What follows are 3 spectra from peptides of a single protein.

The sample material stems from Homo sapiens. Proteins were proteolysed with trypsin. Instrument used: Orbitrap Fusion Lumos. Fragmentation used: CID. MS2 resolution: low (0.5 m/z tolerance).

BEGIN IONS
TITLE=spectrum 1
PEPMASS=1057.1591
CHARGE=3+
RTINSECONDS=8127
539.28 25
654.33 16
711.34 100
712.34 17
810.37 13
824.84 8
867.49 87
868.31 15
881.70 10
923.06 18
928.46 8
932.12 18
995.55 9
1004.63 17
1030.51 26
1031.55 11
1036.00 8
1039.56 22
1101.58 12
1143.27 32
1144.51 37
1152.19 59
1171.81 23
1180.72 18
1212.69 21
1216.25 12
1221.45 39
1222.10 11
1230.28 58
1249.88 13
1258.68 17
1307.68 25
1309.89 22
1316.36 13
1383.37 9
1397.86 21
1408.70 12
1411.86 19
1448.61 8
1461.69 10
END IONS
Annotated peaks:
* 539.28 = y2+ +YK(tmt)
* 654.33 = y3+ +D
* 711.34 = y4+ +G
* 810.37 = y5+ +V
* 867.49 = y6+ +G
* 1030.51 = y7+ +Y
* 1144.51 = y8+ +N
* 1307.68 = y9+ +Y
* 1408.70 = y10+ +T
* 1309.89 = y21++
* 1383.37 = y22++ +F
* 1411.86 = y23++ +G
* 1461.69 = y24++ +V
* 1448.61 = b13+
* 824.84 = b15++ +AE
* 881.70 = b16++ +L
* 932.12 = b17++ +T
* 1152.19 = b20++ +YNY
* 1180.72 = b21++ +G
* 1230.28 = b22++ +V
* 1258.68 = b23++ +G
* 1316.36 = b24++ +D
* 1397.86 = b25++ +Y
* 1101.58 = y17-H2O++
* 1004.63 = b18-H2O++
* 712.34 = y4+ 13C
* 868.31 = y6+ 13C
* 1031.55 = y7+ 13C
Interpretation: TM(ox)VGFGPEDDHFVAELTYNYGVGDYK(tmt)
Est. probability: 0.99
Lower-ranked matches: none

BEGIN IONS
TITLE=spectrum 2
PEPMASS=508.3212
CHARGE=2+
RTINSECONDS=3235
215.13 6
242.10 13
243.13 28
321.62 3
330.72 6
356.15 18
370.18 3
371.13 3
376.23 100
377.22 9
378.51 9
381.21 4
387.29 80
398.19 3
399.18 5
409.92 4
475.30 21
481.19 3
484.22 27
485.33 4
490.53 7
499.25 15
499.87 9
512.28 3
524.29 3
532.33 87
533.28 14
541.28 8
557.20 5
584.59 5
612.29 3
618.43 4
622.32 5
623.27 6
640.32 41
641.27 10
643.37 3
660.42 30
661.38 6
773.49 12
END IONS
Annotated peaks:
* 376.23 = y1+ +K(tmt)
* 475.30 = y2+ +V
* 532.33 = y3+ +G
* 660.42 = y4+ +Q
* 330.72 = y4++
* 773.49 = y5+ +L
* 387.29 = y5++
* 243.13 = b2+ +LE
* 356.15 = b3+ +L
* 484.22 = b4+ +Q
* 541.28 = b5+ +G
* 640.32 = b6+ +V
* 643.37 = y4-NH3+
* 524.29 = b5-NH3+
* 622.32 = b6-H2O+
* 623.27 = b6-NH3+
* 215.13 = a2+
* 612.29 = a6+
* 499.25 = p-H2O++
* 377.22 = y1+ 13C
* 485.33 = b4+ 13C
* 533.28 = y3+ 13C
* 641.27 = b6+ 13C
* 661.38 = y4+ 13C
Interpretation: LELQGVK(tmt)
Est. probability: 0.99
Lower-ranked matches: none

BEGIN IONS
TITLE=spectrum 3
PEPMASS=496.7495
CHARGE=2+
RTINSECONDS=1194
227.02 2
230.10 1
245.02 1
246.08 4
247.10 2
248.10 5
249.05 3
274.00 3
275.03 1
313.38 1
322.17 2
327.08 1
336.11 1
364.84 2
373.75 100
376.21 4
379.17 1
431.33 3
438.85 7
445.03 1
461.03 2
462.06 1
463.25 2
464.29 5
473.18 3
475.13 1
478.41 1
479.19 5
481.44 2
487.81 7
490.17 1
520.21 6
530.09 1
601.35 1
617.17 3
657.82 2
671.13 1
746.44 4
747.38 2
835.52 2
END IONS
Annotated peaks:
* 376.21 = y1+ +K(tmt)
* 520.21 = y3+ +GS
* 746.44 = y5+ +PE
* 373.75 = y5++
* 431.33 = y6++ +D
* 473.18 = b4+
* 617.17 = b6+ +GS
* 487.81 = p-H2O++
* 747.38 = y5+ 13C
Interpretation: MDPEGSK(tmt)
Est. probability: 0.98
Lower-ranked matches: none

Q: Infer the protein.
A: Glyoxalase domain-containing protein 4 (GLOD4, Q9HC38).

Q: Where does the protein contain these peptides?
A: TMVGFGPEDDHFVAELTYNYGVGDYK (71-96), LELQGVK (199-205), MDPEGSK (282-288).

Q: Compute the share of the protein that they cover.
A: 13% (40 of 313 residues).